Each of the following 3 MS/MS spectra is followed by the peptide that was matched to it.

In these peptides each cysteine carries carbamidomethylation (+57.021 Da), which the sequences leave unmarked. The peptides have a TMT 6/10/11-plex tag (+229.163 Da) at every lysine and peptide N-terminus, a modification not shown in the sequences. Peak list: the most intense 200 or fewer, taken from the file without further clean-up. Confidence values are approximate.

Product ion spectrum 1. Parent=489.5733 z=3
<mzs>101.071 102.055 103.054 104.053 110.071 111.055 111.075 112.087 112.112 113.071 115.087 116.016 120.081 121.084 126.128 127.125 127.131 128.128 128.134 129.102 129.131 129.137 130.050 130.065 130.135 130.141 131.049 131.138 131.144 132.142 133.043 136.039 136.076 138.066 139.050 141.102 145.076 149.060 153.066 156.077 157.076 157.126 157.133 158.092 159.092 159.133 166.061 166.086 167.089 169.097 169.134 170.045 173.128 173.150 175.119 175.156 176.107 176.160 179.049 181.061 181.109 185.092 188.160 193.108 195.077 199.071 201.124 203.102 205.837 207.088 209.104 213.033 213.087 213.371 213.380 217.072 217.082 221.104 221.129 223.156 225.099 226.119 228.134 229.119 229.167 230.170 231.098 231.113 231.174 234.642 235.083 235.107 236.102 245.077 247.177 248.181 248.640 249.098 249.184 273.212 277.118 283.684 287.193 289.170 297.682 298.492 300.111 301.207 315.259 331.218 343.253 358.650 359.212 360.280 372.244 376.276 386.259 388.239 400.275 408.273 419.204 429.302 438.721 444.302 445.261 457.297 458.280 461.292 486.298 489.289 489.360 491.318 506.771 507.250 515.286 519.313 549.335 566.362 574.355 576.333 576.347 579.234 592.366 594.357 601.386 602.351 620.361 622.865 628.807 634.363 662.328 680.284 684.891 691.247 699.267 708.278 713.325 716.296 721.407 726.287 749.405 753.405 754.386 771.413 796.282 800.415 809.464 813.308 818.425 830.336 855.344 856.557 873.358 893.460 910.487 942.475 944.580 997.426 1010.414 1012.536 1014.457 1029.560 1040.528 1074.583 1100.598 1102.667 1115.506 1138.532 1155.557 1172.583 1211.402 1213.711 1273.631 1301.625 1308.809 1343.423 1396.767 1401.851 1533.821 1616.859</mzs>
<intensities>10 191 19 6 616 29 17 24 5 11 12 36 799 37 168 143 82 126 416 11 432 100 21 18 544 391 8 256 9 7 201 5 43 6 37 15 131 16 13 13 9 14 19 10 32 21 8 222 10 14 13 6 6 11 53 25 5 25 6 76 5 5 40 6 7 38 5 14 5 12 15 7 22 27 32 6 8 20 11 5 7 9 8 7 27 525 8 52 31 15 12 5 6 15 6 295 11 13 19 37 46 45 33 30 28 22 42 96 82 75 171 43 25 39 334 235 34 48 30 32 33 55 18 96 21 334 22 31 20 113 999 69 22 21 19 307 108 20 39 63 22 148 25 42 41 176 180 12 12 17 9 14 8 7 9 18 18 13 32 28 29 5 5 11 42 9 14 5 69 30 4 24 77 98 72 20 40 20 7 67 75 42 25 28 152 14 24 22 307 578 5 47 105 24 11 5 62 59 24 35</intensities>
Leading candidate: INHCRFDEF (prob. 95%)
Modifications: only the fixed ones | Matched intensity: 55% | Bonds covered: 7 of 8 | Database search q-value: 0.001 | Taxon: Homo sapiens | Stretches of unproven order: F6-D7
Peak labels: 166.086 is y1 +F; 713.325 is y5; 873.358 is y6 +C; 1010.414 is y7 +H; 343.253 is b1 +I; 457.297 is b2 +N; 594.357 is b3 +H; 297.682 is b3 2+; 754.386 is b4 +C; 910.487 is b5 +R; 1172.583 is b7 +FD; 1301.625 is b8 +E; 277.118 is y2-H2O; 855.344 is y6-H2O; 576.347 is b3-H2O; 289.170 is b3-NH3 2+; 893.460 is b5-NH3; 1040.528 is b6-NH3; 1155.557 is b7-NH3; 315.259 is a1; 429.302 is a2; 566.362 is a3; 1273.631 is a8; 419.204 is int(RFD); 579.234 is int(CRFD); 102.055 is imm. E; 110.071 is imm. H; 112.087 is imm. R-NH3; 120.081 is imm. F; 133.043 is imm. C(cam); 230.170 is tag ion; 126.128 is reporter ion; 127.125 is reporter ion; 127.131 is reporter ion; 128.128 is reporter ion; 128.134 is reporter ion; 129.131 is reporter ion; 129.137 is reporter ion; 130.135 is reporter ion; 130.141 is reporter ion; 131.138 is reporter ion; 131.144 is reporter ion; 111.075 is imm. H M+1; 121.084 is imm. F M+1; 132.142 is reporter ion M+1; 167.089 is y1 M+1; 231.174 is tag ion M+1

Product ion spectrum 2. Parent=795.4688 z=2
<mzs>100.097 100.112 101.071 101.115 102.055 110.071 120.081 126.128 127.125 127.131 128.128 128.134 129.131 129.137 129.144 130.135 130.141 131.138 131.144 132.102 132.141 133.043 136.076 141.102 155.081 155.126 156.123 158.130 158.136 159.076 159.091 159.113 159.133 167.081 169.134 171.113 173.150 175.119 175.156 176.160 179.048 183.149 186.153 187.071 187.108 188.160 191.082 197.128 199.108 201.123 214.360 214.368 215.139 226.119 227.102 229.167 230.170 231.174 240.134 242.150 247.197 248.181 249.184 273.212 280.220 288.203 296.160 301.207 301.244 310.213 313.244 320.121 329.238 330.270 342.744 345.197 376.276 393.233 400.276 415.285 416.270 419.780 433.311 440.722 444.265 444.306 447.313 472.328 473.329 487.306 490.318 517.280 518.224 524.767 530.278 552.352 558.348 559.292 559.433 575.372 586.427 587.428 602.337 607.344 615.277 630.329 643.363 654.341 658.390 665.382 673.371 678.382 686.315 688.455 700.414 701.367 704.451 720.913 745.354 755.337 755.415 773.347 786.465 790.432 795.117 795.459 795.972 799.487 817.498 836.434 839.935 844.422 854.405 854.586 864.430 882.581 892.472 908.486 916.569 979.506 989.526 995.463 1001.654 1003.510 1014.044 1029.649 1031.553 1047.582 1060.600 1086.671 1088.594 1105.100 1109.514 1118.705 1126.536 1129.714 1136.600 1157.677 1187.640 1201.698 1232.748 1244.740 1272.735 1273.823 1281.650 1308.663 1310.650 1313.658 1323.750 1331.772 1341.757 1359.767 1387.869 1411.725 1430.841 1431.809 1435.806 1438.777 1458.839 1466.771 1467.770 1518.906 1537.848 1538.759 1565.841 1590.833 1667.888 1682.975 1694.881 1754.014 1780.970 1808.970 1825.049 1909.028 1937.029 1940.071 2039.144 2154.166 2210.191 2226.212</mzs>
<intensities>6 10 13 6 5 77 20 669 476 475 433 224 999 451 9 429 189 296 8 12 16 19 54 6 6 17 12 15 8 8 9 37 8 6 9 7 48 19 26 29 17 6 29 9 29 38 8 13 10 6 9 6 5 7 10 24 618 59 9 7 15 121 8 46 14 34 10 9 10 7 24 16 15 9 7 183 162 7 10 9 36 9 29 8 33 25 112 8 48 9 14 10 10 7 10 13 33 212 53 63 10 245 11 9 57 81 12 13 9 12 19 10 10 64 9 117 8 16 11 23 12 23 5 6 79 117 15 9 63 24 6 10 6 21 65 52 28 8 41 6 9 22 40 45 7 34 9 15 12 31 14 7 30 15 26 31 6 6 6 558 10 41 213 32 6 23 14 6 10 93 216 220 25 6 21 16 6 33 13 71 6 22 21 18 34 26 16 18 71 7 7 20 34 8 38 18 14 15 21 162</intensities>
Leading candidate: KPPTFGDASVI (prob. 99%)
Modifications: only the fixed ones | Matched intensity: 64% | Bonds covered: 8 of 10 | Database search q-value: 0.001 | Taxon: Homo sapiens | Stretches of unproven order: P2-T4
Peak labels: 132.102 is y1 +I; 1003.510 is y10; 587.428 is b1 +K; 882.581 is b4 +PPT; 1029.649 is b5 +F; 1086.671 is b6 +G; 1201.698 is b7 +D; 1272.735 is b8 +A; 1359.767 is b9 +S; 1458.839 is b10 +V; 1341.757 is b9-H2O; 720.913 is b10-H2O 2+; 559.433 is a1; 854.586 is a4; 1001.654 is a5; 1244.740 is a8; 1331.772 is a9; 1430.841 is a10; 786.465 is p-H2O 2+; 296.160 is int(PPT); 518.224 is int(PTFGD); 615.277 is int(PPTFGD); 120.081 is imm. F; 230.170 is tag ion; 126.128 is reporter ion; 127.125 is reporter ion; 127.131 is reporter ion; 128.128 is reporter ion; 128.134 is reporter ion; 129.131 is reporter ion; 129.137 is reporter ion; 129.144 is reporter ion; 130.135 is reporter ion; 130.141 is reporter ion; 131.138 is reporter ion; 131.144 is reporter ion; 132.141 is reporter ion M+1; 231.174 is tag ion M+1

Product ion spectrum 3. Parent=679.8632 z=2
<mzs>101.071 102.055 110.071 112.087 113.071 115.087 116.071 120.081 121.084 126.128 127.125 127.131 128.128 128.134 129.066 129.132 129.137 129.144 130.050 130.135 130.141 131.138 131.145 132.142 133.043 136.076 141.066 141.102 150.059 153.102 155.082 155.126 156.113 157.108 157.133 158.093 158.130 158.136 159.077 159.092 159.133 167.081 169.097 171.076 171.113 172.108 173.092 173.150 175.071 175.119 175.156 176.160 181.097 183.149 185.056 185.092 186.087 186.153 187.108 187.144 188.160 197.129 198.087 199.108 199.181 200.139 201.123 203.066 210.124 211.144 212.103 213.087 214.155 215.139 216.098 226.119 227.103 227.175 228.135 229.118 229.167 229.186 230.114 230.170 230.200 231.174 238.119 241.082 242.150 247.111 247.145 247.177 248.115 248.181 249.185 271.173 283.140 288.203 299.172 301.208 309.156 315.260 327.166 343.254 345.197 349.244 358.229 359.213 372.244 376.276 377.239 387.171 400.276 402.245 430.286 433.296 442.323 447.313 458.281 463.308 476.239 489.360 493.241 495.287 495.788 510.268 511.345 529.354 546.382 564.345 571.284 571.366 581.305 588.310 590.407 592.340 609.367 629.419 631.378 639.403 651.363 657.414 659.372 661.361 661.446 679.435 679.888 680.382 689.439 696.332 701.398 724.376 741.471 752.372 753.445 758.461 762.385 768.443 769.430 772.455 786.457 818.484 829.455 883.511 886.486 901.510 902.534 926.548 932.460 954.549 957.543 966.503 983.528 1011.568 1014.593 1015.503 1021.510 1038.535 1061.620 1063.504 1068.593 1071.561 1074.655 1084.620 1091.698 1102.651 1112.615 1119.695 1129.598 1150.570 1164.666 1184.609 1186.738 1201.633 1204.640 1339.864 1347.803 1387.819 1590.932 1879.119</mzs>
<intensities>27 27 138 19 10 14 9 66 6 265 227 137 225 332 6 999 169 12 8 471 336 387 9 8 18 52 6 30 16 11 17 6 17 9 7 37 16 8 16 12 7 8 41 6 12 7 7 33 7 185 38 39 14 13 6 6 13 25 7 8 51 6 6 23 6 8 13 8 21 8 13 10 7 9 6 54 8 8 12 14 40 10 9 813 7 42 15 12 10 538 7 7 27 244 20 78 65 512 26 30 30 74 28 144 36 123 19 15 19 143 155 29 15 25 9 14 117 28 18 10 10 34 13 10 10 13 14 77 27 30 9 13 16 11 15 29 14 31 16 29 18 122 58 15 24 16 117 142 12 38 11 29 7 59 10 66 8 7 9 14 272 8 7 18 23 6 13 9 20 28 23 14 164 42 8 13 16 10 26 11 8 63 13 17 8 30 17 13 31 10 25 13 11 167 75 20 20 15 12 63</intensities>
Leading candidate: IVSQEPAGTPM (prob. 99%)
Modifications: only the fixed ones | Matched intensity: 57% | Bonds covered: 10 of 10 | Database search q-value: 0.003 | Taxon: Homo sapiens | Stretches of unproven order: none
Peak labels: 150.059 is y1 +M; 247.111 is y2 +P; 343.254 is b1 +I; 442.323 is b2 +V; 529.354 is b3 +S; 657.414 is b4 +Q; 786.457 is b5 +E; 883.511 is b6 +P; 954.549 is b7 +A; 1011.568 is b8 +G; 1112.615 is b9 +T; 387.171 is y4-H2O; 511.345 is b3-H2O; 639.403 is b4-H2O; 768.443 is b5-H2O; 769.430 is b5-NH3; 315.260 is a1; 629.419 is a4; 758.461 is a5; 926.548 is a7; 1084.620 is a9; 212.103 is int(AGT-H2O); 226.119 is int(PAG); 230.114 is int(AGT); 327.166 is int(PAGT); 101.071 is imm. Q; 102.055 is imm. E; 230.170 is tag ion; 126.128 is reporter ion; 127.125 is reporter ion; 127.131 is reporter ion; 128.128 is reporter ion; 128.134 is reporter ion; 129.132 is reporter ion; 129.137 is reporter ion; 129.144 is reporter ion; 130.135 is reporter ion; 130.141 is reporter ion; 131.138 is reporter ion; 131.145 is reporter ion; 132.142 is reporter ion M+1; 231.174 is tag ion M+1; 248.115 is y2 M+1

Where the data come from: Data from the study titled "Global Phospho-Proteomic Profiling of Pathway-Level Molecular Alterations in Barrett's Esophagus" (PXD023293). The sample derives from Homo sapiens. The proteins underwent trypsin digestion. Recorded on Q Exactive HF-X. Fragment m/z values are singly charged equivalents where a charge could be assigned, and as recorded otherwise.